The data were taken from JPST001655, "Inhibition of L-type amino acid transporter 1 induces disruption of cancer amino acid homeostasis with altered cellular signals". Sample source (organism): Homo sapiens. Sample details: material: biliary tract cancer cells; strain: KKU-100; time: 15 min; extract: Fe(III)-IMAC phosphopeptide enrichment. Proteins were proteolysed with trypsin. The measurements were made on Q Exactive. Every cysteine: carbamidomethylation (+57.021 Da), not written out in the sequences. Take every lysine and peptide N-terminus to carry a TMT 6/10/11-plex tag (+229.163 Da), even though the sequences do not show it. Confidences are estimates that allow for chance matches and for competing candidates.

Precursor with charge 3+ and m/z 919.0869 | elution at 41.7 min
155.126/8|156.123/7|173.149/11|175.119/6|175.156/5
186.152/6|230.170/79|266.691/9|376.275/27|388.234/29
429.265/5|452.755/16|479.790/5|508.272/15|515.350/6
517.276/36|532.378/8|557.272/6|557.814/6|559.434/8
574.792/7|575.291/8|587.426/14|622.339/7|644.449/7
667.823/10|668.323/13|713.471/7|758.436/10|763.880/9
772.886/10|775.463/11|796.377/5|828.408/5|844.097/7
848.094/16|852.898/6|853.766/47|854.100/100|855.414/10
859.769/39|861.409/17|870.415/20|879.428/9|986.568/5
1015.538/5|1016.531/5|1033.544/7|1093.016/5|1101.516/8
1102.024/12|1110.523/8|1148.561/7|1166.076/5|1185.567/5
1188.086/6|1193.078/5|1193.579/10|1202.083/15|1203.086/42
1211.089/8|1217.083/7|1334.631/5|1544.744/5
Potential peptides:
#1 KGS[Phospho]GS[Phospho]EQEGEDEEGGERK (confidence 0.99)
Mods: phosphorylation on S3 and phosphorylation on S5; Monoisotopic mass: 2754.2355 Da; Share of listed intensity explained: 41%; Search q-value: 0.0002; Stretches of unproven order: S3-E6, Q7-E8, G9-E10, G14-E16
Peaks accounted for: 230.170 -> intact tag, 517.276 -> y7++, 388.234 -> y5++, 376.275 -> y1+, 452.755 -> y6++, 508.272 -> y7-H2O++, 587.426 -> b1+, 668.323 -> y10++ 13C, 775.463 -> y5+, 667.823 -> y10++, 758.436 -> y5-NH3+, 266.691 -> y2++, 532.378 -> y2+, 559.434 -> a1+, 575.291 -> y8++ 13C, 1033.544 -> y7+, 713.471 -> b3-H3PO4+, 574.792 -> y8++, 644.449 -> b2+, 1148.561 -> y8+, 515.350 -> y2-NH3+, 1334.631 -> y10+, 1016.531 -> y7-NH3+, 1015.538 -> y7-H2O+, 796.377 -> y12++